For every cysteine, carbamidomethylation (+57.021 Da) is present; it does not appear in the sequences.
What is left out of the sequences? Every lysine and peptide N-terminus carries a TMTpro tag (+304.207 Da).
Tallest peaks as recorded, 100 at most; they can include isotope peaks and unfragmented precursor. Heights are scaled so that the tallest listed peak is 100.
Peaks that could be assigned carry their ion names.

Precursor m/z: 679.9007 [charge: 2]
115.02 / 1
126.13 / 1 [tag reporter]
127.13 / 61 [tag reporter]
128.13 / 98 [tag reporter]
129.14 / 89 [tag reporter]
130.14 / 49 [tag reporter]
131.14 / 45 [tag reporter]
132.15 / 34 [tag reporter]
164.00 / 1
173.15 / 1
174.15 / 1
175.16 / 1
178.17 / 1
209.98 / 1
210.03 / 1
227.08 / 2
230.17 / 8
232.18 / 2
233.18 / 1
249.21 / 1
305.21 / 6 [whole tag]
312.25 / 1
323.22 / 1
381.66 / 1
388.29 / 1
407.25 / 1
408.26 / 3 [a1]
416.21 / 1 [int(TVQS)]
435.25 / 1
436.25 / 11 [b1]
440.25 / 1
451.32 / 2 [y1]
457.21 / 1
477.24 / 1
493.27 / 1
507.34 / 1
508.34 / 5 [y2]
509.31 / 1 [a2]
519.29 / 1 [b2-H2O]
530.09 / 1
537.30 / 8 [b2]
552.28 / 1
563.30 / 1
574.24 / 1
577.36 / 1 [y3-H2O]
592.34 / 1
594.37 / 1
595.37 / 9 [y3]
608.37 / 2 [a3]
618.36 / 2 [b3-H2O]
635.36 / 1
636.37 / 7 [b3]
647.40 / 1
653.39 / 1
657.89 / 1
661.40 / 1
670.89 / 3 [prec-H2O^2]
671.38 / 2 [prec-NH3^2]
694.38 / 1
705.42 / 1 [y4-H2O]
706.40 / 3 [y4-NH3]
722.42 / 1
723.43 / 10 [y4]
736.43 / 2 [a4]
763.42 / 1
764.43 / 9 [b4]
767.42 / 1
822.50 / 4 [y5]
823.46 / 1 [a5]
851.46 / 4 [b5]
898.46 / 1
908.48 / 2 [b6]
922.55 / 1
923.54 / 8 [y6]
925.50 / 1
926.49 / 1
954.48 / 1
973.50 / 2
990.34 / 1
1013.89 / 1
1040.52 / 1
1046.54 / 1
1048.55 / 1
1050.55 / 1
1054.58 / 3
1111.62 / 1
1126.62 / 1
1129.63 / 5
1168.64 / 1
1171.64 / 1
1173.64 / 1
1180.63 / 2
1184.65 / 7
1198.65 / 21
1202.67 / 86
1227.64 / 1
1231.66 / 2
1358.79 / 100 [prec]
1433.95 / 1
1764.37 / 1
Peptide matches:
1. MTVQSGK (prob. 99%)
Modifications: only the fixed ones; Chemical formula: C46[13C]14H105N11[15N]4O17S; Share of listed intensity explained: 78%; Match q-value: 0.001; Order not shown by the fragments: none

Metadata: Protease for the digest: trypsin. Mass spectrometer: Orbitrap Exploris 480. Peaks come from MaxQuant's processed lists, in which most multiply charged fragments are given as 1+.